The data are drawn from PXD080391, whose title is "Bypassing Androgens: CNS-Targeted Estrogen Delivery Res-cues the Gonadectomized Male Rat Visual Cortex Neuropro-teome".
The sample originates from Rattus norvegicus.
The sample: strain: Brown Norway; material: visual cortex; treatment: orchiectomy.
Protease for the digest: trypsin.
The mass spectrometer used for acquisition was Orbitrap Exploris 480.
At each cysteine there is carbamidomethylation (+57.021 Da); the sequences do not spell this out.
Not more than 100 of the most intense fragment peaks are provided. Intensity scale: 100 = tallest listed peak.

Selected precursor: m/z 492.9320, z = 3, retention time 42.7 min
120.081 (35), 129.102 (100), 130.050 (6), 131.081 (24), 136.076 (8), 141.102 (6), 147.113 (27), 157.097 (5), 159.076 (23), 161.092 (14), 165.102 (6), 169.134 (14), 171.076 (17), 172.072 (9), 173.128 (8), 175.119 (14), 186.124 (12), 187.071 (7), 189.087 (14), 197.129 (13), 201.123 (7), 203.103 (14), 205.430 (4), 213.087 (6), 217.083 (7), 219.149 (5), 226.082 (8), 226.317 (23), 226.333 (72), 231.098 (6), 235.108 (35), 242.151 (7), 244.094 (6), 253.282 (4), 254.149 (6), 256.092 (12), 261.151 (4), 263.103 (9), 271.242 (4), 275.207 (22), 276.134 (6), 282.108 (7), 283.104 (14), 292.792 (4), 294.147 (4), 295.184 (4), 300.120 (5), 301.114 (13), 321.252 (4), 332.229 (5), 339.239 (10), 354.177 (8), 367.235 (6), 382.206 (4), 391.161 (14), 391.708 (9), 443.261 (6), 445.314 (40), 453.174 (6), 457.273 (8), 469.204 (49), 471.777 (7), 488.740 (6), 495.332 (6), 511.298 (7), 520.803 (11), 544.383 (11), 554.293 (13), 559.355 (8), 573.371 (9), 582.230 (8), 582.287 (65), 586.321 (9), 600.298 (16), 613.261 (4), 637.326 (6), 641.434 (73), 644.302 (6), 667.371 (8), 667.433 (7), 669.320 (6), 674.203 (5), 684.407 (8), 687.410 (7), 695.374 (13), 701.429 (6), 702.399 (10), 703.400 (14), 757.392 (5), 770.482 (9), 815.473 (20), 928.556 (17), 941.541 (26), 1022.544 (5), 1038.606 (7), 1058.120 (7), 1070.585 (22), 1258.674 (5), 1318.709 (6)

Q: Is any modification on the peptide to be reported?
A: None.

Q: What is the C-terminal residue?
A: K, that is, lysine.

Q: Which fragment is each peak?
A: 120.08 = immonium F, 129.10 = y1-18, 131.08 = a2, 147.11 = y1, 159.08 = b2, 256.09 = b3-18, 275.21 = y2, 332.23 = y3, 443.26 = y4-17, 573.37 = y5, 644.30 = b6-18, 684.41 = y6-17, 701.43 = y6, 815.47 = y7, 928.56 = y8, 1318.71 = y11

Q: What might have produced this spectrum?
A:
- GTDFQLNQLQGKK (prob. 99%)

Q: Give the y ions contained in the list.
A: y1, y2, y3, y5, y6, y7, y8 and y11.